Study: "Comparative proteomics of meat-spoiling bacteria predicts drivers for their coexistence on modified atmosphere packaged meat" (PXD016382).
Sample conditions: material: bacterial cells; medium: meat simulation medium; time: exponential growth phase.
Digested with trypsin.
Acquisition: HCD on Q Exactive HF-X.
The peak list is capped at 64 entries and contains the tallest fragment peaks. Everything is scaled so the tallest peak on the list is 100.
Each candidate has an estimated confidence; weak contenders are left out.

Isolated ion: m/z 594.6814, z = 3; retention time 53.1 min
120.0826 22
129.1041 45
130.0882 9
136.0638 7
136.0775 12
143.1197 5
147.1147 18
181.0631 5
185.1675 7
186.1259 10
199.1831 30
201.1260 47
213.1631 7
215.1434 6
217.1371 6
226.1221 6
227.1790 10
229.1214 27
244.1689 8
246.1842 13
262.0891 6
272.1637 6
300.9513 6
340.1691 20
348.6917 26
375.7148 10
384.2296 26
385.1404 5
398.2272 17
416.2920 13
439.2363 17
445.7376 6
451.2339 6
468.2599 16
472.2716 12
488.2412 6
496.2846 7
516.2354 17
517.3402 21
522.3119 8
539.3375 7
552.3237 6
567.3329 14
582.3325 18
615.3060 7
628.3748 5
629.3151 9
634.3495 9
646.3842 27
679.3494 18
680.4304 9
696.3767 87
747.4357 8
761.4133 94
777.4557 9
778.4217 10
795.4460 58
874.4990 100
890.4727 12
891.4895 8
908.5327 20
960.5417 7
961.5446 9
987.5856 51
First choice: DLKPQNVLIDETGLVK - 99%
Molecular formula: C79H136N20O26; Matched intensity: 73%; Bonds covered: 11 of 15; Organism: Carnobacterium maltaromaticum
Assignments:
mz,ion
129.1041,y1-H2O
130.0882,y1-NH3
147.1147,y1
185.1675,int VL-CO
199.1831,int LI-CO
201.1260,a2
213.1631,int VL
226.1221,int PQ
227.1790,int LI
229.1214,b2
246.1842,y2
272.1637,int TGL
348.6917,b6++
398.2272,b7++
416.2920,y4
439.2363,int PQNV
468.2599,int KPQN
517.3402,y5
552.3237,int PQNVL
582.3325,b5
628.3748,y6-H2O
646.3842,y6
679.3494,b6-NH3
696.3767,b6
761.4133,y7
777.4557,y14++
778.4217,b7-NH3
795.4460,b7
874.4990,y8
908.5327,b8
987.5856,y9